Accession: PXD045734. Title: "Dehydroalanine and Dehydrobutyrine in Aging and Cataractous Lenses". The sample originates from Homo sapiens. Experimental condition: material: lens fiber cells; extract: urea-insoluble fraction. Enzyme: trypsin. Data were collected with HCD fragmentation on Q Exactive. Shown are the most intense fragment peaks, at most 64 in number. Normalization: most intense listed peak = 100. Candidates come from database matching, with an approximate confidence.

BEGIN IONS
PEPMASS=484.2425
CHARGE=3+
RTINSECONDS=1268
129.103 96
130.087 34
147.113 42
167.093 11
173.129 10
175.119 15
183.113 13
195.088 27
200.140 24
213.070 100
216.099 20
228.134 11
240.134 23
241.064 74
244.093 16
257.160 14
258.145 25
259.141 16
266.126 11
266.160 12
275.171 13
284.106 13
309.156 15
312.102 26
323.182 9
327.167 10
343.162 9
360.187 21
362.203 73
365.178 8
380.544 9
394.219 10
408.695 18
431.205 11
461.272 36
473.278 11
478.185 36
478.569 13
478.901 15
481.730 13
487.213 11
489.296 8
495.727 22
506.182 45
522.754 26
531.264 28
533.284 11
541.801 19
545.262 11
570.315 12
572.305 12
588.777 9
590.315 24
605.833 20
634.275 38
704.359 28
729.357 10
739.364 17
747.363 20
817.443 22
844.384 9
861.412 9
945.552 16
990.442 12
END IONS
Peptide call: C[Pyro-carbamidomethyl]PAGHKLNEVSQK
Confidence in the match: favoured, 75%
Alternative assignments: none close
Precursor neutral mass: 1449.706 Da
Explained peaks: 129.103 is y1-H2O | 130.087 is y1-NH3 | 147.113 is y1 | 167.093 is int. GH-CO | 195.088 is int. GH | 200.140 is int. LN-CO | 213.070 is a2 | 216.099 is int. SQ | 228.134 is int. LN | 241.064 is b2 | 244.093 is int. NE | 257.160 is y2-H2O | 258.145 is y2-NH3 | 266.126 is int. AGH | 266.160 is int. HK | 275.171 is y2 | 284.106 is a3 | 312.102 is b3 | 323.182 is int. GHK | 343.162 is int. NEV | 362.203 is y3 | 365.178 is b7-H2O++ | 380.544 is y10+++ | 394.219 is int. AGHK | 431.205 is b8++ | 461.272 is y4 | 478.185 is a5 | 478.569 is p-NH3+++ | 478.901 is p-NH3+++ 13C | 487.213 is b9-NH3++ | 495.727 is b9++ | 506.182 is b5 | 533.284 is y9-NH3++ | 541.801 is y9++ | 545.262 is b10++ | 570.315 is y10++ | 572.305 is y5-H2O | 588.777 is b11++ | 590.315 is y5 | 605.833 is y11++ | 634.275 is b6 | 704.359 is y6 | 729.357 is b7-H2O | 747.363 is b7 | 817.443 is y7 | 844.384 is b8-NH3 | 861.412 is b8 | 990.442 is b9